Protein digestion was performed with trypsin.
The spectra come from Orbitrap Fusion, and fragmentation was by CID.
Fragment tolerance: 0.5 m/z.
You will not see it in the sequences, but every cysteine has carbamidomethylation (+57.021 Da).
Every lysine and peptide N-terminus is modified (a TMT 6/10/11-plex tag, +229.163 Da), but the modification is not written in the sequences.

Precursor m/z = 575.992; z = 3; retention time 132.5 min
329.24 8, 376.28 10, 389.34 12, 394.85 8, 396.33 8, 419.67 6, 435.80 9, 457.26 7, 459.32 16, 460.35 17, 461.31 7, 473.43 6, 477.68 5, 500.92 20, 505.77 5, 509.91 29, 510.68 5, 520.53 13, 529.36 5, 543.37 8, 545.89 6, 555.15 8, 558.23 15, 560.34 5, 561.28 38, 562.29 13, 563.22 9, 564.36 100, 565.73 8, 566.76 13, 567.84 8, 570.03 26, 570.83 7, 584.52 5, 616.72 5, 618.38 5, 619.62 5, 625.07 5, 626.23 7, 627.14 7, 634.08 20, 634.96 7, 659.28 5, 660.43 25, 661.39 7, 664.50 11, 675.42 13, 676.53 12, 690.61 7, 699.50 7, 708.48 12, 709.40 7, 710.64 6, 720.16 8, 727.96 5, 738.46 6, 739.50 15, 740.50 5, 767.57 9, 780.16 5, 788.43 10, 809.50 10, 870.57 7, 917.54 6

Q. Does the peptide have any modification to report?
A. No, nothing to report.

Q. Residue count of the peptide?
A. It contains 14 residues.

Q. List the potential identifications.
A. VTTSGLETFTATLR
Certainty: 0.99

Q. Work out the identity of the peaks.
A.
329.24 → b1
389.34 → y3
459.32 → b7++
460.35 → y4
461.31 → y4 13C
500.92 → b8-H2O++
509.91 → b8++
543.37 → y5-H2O
561.28 → y5
562.29 → y5 13C
570.03 → prec-H2O+++
618.38 → b4
634.08 → b10++
660.43 → b11-H2O++
675.42 → b5
699.50 → y13++
708.48 → y6
709.40 → y6 13C
767.57 → b13-H2O++
788.43 → b6
809.50 → y7
917.54 → b7